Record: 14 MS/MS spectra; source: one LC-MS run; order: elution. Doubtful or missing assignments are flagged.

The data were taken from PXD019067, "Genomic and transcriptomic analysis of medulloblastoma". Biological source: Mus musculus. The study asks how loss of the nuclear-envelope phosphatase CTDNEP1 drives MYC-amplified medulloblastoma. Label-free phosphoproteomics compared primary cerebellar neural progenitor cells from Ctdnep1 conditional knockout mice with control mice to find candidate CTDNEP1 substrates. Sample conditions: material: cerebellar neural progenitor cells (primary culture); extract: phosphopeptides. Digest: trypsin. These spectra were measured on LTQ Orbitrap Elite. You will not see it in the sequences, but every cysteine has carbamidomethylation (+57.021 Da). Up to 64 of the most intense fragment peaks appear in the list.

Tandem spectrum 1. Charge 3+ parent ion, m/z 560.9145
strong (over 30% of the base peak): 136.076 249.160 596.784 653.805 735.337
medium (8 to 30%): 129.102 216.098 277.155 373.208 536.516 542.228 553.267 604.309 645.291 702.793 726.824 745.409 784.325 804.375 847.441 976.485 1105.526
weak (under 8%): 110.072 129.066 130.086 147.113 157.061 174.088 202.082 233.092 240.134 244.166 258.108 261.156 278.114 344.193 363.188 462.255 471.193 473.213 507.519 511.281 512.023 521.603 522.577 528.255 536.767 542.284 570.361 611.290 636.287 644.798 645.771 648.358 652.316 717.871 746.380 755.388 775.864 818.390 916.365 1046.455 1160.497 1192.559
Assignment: LYNSEESRPYT(+79.97)NK
ID confidence: 90%
Not ruled out: LYNSEES(+79.97)RPYTNK - 5%
PTMs: phosphorylation on T11
Matched intensity: 65%
Residues the ladder does not order: S4-E6, S7-T11
Matched peaks, taking the likeliest candidate:
- y1-H2O, 129.102
- y1-NH3, 130.086
- Y immonium, 136.076
- y1, 147.113
- NS-CO internal, 174.088
- NS internal, 202.082
- a2, 249.160
- y2, 261.156
- b2, 277.155
- YN internal, 278.114
- y3-H3PO4, 344.193
- y7++, 473.213
- p-H3PO4+++, 528.255
- y9-H3PO4++, 553.267
- y10-H3PO4++, 596.784
- y5-H3PO4, 604.309
- y10++, 645.771
- y11-H3PO4++, 653.805
- y11++, 702.793
- y12-H3PO4++, 735.337
- y12++, 784.325
- y7-H3PO4, 847.441
- y8-H3PO4, 976.485
- y9-H3PO4, 1105.526
- y10-H3PO4, 1192.559

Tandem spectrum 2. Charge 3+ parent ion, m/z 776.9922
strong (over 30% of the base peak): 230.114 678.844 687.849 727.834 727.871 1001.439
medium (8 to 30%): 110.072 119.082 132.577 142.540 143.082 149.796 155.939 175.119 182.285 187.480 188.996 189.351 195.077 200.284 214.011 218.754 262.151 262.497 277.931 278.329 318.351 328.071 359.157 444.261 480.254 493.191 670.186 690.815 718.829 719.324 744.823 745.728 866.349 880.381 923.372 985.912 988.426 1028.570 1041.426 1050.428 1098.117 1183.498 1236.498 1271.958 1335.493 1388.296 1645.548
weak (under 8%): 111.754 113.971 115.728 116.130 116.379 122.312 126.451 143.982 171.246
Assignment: TQEISRPNS(+79.97)PSEGEGESSDSR
ID confidence: 80%
Not ruled out: TQEIS(+79.97)RPNSPSEGEGESSDSR - 5%
Matched peaks, taking the likeliest candidate:
- y1, 175.119
- b2, 230.114
- y2, 262.151
- b3, 359.157
- y8, 866.349
- y17-H3PO4++, 880.381
- y9, 923.372
- y18++, 985.912
- y19-H3PO4++, 1001.439
- y19-H2O++, 1041.426
- y19++, 1050.428
- y12, 1236.498

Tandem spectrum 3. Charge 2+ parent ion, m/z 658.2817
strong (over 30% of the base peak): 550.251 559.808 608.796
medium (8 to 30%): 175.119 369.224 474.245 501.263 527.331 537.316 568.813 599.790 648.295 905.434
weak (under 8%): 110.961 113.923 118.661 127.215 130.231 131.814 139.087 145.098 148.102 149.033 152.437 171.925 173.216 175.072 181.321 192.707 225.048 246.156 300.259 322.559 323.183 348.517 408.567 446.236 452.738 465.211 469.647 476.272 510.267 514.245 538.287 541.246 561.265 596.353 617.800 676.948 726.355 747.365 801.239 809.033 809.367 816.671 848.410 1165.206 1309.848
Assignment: TAS(+79.97)AGTVSDAEAR
ID confidence: 50%
Not ruled out: T(+79.97)ASAGTVSDAEAR - 35%
Matched peaks, taking the likeliest candidate:
- a2, 145.098
- y1, 175.119
- y2, 246.156
- y4, 446.236
- y5, 561.265
- y6, 648.295
- y7, 747.365
- y8, 848.410
- y9, 905.434

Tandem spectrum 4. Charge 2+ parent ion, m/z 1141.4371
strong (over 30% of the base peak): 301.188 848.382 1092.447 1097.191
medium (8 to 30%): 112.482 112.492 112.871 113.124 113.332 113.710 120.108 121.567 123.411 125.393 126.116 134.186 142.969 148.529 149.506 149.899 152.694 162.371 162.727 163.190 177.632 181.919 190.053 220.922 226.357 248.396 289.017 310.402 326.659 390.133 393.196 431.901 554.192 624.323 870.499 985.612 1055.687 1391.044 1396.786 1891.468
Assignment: (+42.01)-M(+15.99)EANGSPGTSGSANDS(+79.97)QHDPGK
ID confidence: 40%
Not ruled out: (+42.01)-M(+15.99)EANGSPGTSGS(+79.97)ANDSQHDPGK - 10%
Matched peaks, taking the likeliest candidate:
- b1, 190.053
- y3, 301.188
- b3, 390.133
- p-H3PO4++, 1092.447

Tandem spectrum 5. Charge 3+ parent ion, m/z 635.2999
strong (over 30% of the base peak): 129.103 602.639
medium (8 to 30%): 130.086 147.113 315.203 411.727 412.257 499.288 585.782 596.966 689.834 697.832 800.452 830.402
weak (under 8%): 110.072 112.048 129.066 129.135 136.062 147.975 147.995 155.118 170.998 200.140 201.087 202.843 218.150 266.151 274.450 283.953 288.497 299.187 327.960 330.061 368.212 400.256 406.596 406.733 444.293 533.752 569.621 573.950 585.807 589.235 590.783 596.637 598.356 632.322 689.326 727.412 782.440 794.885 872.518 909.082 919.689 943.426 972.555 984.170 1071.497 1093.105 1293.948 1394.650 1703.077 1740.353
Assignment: KAEVDGSLS(+79.97)DSHVSPPAK
ID confidence: 50%
Not ruled out: KAEVDGS(+79.97)LSDSHVSPPAK - 45%
Matched peaks, taking the likeliest candidate:
- H immonium, 110.072
- y1-H2O, 129.103
- y1-NH3, 130.086
- y1, 147.113
- b2, 200.140
- AE internal, 201.087
- y2, 218.150
- PPA internal, 266.151
- y3, 315.203
- y7++, 368.212
- y8++, 411.727
- y4, 412.257
- y5, 499.288
- y6, 598.356
- p-H3PO4+++, 602.639
- y13-H3PO4++, 632.322
- y14-H3PO4++, 689.834
- b14-H3PO4++, 697.832
- b16-H3PO4++, 794.885
- b17-H3PO4++, 830.402
- b11-H3PO4, 1071.497
- b14-H3PO4, 1394.650

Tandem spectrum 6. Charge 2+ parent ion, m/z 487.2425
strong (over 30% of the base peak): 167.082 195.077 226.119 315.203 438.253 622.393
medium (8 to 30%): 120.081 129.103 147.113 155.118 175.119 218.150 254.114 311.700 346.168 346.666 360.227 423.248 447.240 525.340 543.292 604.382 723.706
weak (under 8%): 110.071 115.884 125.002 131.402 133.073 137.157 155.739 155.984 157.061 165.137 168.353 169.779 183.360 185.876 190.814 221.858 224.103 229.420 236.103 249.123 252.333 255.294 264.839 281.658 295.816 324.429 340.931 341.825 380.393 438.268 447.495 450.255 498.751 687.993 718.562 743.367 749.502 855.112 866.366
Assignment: SS(+79.97)PPPLPAK
ID confidence: 85%
Not ruled out: S(+79.97)SPPPLPAK - 10%
PTMs: phosphorylation on S2
Matched intensity: 43%
Residues the ladder does not order: S1-S2, P5-L6
Matched peaks, taking the likeliest candidate:
- y1-H2O, 129.103
- y1, 147.113
- b2-H3PO4, 157.061
- y2, 218.150
- b3-H3PO4, 254.114
- y6++, 311.700
- y3, 315.203
- y7++, 360.227
- p-H3PO4++, 438.253
- y5, 525.340
- y6, 622.393

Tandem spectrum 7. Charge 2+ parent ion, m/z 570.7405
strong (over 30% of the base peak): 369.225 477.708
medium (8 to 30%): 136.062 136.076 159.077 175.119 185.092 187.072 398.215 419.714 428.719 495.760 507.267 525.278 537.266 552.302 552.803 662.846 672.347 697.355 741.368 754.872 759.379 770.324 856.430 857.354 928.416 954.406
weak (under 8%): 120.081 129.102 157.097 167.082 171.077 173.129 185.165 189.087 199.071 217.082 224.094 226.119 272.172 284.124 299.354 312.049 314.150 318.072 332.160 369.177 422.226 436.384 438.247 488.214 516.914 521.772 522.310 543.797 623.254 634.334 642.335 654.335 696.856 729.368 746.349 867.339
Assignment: DAPSFSS(+79.97)PPR
ID confidence: 95%
Not ruled out: -
PTMs: phosphorylation on S7
Matched intensity: 56%
Residues the ladder does not order: D1-A2, S6-S7
Matched peaks:
- F immonium, 120.081
- PS-CO internal, 157.097
- a2, 159.077
- PS-H2O internal, 167.082
- y1, 175.119
- PS internal, 185.092
- b2, 187.072
- y2, 272.172
- b3, 284.124
- PSF-H2O internal, 314.150
- PSF internal, 332.160
- y3, 369.225
- y8-H3PO4++, 428.719
- y4-H3PO4, 438.247
- y8++, 477.708
- y5-H3PO4, 525.278
- y5, 623.254
- y6-H3PO4, 672.347
- y7-H3PO4, 759.379
- y6, 770.324
- y8-H3PO4, 856.430
- y7, 857.354
- y8, 954.406

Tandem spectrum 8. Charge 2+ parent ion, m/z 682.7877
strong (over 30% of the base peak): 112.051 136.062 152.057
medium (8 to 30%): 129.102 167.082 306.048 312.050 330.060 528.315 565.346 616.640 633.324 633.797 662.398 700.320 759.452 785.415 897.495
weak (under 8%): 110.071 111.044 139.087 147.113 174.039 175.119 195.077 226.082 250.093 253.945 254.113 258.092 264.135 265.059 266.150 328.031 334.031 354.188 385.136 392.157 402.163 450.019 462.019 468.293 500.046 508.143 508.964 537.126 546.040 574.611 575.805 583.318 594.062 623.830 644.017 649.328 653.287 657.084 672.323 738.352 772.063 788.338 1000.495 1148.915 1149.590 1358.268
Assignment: S(+79.97)PSSS(+79.97)PPPPPVR
ID confidence: 70%
Not ruled out: S(+79.97)PSS(+79.97)SPPPPPVR - 25%
Matched peaks, taking the likeliest candidate:
- b2-H3PO4, 167.082
- y1, 175.119
- b3-H3PO4, 254.113
- b2, 265.059
- y4, 468.293
- b5-H3PO4, 508.143
- y5, 565.346
- p-H3PO4++, 633.797
- y6, 662.398
- y7, 759.452

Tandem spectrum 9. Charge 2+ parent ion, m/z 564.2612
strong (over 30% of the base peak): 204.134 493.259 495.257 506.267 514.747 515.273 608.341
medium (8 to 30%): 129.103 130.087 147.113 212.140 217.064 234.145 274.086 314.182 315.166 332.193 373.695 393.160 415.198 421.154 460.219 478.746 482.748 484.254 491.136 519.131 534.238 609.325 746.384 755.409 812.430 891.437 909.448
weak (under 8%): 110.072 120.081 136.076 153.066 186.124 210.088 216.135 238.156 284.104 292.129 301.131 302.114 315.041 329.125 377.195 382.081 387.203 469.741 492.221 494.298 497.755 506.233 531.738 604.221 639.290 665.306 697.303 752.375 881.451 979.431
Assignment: T(+79.97)SIHDFLSK
ID confidence: 55%
Not ruled out: TS(+79.97)IHDFLSK - 40%
Matched peaks, taking the likeliest candidate:
- H immonium, 110.072
- F immonium, 120.081
- y1-H2O, 129.103
- y1-NH3, 130.087
- y1, 147.113
- y2-H2O, 216.135
- y2, 234.145
- y6++, 373.695
- y4, 494.298
- p-H3PO4++, 515.273
- y5, 609.325
- y6, 746.384

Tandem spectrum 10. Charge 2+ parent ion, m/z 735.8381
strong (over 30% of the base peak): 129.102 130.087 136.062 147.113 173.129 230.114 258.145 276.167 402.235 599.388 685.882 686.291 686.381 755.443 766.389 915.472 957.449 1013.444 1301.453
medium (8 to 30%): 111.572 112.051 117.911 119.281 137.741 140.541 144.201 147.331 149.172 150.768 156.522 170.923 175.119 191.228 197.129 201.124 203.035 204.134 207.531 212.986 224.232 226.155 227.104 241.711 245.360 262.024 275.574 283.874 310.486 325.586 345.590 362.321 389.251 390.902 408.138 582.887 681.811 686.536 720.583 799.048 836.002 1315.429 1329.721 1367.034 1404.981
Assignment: SLEQCSS(+79.97)PLLTR
ID confidence: 98%
Not ruled out: -
PTMs: phosphorylation on S7
Matched intensity: 18%
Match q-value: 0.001
Residues the ladder does not order: S1-L2, E3-Q4, C5-S6, P8-L9
Matched peaks:
- a2, 173.129
- y1, 175.119
- b2, 201.124
- y2, 276.167
- y3, 389.251
- y5, 599.388
- y7-H3PO4, 755.443
- y6, 766.389
- y8-H3PO4, 915.472
- y8, 1013.444

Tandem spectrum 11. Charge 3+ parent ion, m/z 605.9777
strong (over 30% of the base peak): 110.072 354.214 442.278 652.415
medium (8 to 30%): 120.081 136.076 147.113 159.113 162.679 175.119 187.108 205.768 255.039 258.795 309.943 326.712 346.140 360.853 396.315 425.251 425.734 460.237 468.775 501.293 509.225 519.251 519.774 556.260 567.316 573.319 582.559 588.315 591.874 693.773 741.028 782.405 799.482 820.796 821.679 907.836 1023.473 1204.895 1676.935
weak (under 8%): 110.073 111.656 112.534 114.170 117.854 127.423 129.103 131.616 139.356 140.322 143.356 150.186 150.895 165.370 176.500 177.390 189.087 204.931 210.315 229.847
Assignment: T(+79.97)DSSKAPLHFPIPAVR
ID confidence: 35%
Not ruled out: TDSS(+79.97)KAPLHFPIPAVR - 30%; TDS(+79.97)SKAPLHFPIPAVR - 25%
Matched peaks, taking the likeliest candidate:
- H immonium, 110.072
- F immonium, 120.081
- y1, 175.119
- y6++, 326.712
- y4-NH3, 425.251
- y4, 442.278
- b9-H3PO4++, 460.237
- y8++, 468.775
- b9++, 509.225
- p-H3PO4+++, 573.319
- y6, 652.415
- b8-H3PO4, 782.405
- y7, 799.482

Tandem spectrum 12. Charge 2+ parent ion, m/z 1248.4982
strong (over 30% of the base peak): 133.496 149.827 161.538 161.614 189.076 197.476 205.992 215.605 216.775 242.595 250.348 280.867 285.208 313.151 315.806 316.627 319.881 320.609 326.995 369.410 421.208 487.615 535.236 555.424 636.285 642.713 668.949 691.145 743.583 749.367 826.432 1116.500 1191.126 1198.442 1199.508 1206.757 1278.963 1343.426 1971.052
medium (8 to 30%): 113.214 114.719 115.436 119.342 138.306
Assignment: LSDGEYIS(+79.97)DGEEGEDAITGDTDK
ID confidence: 30%
Not ruled out: LSDGEY(+79.97)ISDGEEGEDAITGDTDK - 20%; LS(+79.97)DGEYISDGEEGEDAITGDTDK - 5%
Matched peaks, taking the likeliest candidate:
- y5, 535.236
- y6, 636.285
- y7, 749.367
- p-H3PO4++, 1199.508

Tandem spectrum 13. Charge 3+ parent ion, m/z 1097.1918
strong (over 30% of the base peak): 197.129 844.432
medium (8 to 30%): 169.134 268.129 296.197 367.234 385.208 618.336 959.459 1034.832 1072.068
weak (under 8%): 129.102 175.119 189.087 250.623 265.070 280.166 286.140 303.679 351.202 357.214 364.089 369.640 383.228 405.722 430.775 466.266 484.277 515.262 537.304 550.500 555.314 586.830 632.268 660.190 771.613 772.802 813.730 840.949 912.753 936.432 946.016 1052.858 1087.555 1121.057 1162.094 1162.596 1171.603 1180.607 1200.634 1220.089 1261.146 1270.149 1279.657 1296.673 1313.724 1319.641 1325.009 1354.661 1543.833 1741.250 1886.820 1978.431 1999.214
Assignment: TSPVVAPTS(+79.97)EPSS(+79.97)PLHTQLLKDPEPAFQR
ID confidence: 60%
Not ruled out: TSPVVAPTS(+79.97)EPS(+79.97)SPLHTQLLKDPEPAFQR - 20%; TSPVVAPTS(+79.97)EPSSPLHT(+79.97)QLLKDPEPAFQR - 15%
Matched peaks, taking the likeliest candidate:
- PV-CO internal, 169.134
- y1, 175.119
- b2, 189.087
- PV internal, 197.129
- b3-H2O, 268.129
- b3, 286.140
- PVV internal, 296.197
- a4, 357.214
- PVVA internal, 367.234
- SPVV internal, 383.228
- b4, 385.208
- b5-H2O, 466.266
- b5, 484.277
- b6-H2O, 537.304
- b6, 555.314
- y5, 618.336
- y7, 844.432
- y8, 959.459
- y19-H3PO4++, 1072.068
- y9, 1087.555
- y19++, 1121.057
- y10, 1200.634
- y21-H3PO4++, 1220.089
- y11, 1313.724
- y24-H3PO4++, 1354.661

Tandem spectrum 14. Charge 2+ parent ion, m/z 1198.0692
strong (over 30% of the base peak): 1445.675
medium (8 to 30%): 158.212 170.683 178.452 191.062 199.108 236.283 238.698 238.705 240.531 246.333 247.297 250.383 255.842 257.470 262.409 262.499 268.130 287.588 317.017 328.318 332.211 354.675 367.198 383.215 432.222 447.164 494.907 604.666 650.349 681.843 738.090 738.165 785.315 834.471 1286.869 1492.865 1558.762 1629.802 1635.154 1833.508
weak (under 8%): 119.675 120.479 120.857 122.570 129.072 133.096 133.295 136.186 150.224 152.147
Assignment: TPS(+79.97)VTSLALPTTVEELEDEGAR
ID confidence: 55%
Not ruled out: T(+79.97)PSVTSLALPTTVEELEDEGAR - 15%; TPSVTS(+79.97)LALPTTVEELEDEGAR - 10%; TPSVT(+79.97)SLALPTTVEELEDEGAR - 5%
Matched peaks, taking the likeliest candidate:
- b2, 199.108
- b3-H3PO4, 268.130
- b4-H3PO4, 367.198
- y4, 432.222
- b4-H2O, 447.164
- y13, 1445.675
- y14, 1558.762
- y15, 1629.802